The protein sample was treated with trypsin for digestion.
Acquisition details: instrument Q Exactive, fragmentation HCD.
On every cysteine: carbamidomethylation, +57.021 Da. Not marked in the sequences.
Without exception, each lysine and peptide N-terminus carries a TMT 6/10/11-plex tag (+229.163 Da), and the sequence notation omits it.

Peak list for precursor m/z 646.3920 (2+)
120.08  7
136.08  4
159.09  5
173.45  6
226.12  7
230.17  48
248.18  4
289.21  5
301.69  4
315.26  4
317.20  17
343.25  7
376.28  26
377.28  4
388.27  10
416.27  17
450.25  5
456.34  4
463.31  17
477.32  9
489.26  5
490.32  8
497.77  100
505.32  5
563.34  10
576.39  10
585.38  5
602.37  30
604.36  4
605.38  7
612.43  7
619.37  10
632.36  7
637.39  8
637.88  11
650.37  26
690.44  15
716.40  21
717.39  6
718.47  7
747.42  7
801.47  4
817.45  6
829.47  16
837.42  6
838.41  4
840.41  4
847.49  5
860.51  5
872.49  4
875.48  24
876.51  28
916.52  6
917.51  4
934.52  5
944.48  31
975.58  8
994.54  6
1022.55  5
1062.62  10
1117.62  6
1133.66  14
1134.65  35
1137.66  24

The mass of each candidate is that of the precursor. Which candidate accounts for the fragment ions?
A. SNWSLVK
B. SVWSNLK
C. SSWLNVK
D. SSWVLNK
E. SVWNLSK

Option E, SVWNLSK. Matched b and y ions per candidate: 5 for A, 7 for B, 5 for C, 5 for D and 11 for E.

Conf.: very strong
Assigned peaks:
W immonium: 159.09
tag ion: 230.17
a1: 289.21
b1: 317.20
y1: 376.28
a2: 388.27
b2: 416.27
y2: 463.31
y3: 576.39
p-H2O^2: 637.39
p-NH3^2: 637.88
y4: 690.44
b4: 716.40
b5: 829.47
y5: 876.51
b6: 916.52
y6: 975.58
Probable second peptide in the scan: GYISPQFVTNPEK (3+), giving b2 450.25, y2 505.32, b3 563.34, y3 602.37, b4 650.37, b5 747.42, b6 875.48, b7 1022.55